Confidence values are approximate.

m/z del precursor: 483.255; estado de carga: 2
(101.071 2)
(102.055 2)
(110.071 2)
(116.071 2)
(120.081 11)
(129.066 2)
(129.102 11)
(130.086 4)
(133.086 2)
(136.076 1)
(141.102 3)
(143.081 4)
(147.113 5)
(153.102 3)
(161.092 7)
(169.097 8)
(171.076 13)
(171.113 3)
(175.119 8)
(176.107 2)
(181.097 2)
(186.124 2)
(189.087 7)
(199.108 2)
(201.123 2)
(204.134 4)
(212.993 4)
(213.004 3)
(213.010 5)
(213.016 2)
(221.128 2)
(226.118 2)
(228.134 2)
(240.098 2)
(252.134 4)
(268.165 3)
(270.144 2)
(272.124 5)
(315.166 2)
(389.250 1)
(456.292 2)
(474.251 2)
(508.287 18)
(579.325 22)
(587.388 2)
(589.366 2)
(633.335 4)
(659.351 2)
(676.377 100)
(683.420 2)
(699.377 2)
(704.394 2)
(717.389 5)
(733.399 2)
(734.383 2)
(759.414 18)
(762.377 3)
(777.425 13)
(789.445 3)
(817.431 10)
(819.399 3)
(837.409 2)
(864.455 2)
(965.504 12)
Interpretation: TSTPAVYAR [0.99]
PTMs: none
Backbone bonds with an ion: 6 of 8
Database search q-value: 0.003
Source protein: Chymotrypsinogen B (P00767)
Protein's organism: Bos taurus
Measured neutral mass: 964.495 Da
Termini: one end was not made by the enzyme
Assignments: 676.38 (y6); 579.33 (y5); 759.41 (y7-H2O); 508.29 (y4); 777.43 (y7); 171.08 (b2-H2O); 965.50 (prec); 169.10 (PA internal); 175.12 (y1); 189.09 (b2); 161.09 (a2); 272.12 (b3-H2O); 252.13 (TPA-H2O internal); 141.10 (PA-CO internal); 268.17 (PAV internal); 171.11 (AV internal); 181.10 (TP-H2O internal); 864.46 (y8); 474.25 (prec-H2O++); 270.14 (TPA internal); 659.35 (y6-NH3); 199.11 (TP internal); 136.08 (imm Y)

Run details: Origin (species): Homo sapiens. Recorded for this sample: strain: U2OS; material: cell lysate pull-down (bound fraction); extract: nanotrap immunoprecipitation. For digestion, trypsin was used. Spectra were acquired on Q Exactive HF. Peaks come from MaxQuant's processed lists, in which most multiply charged fragments are given as 1+.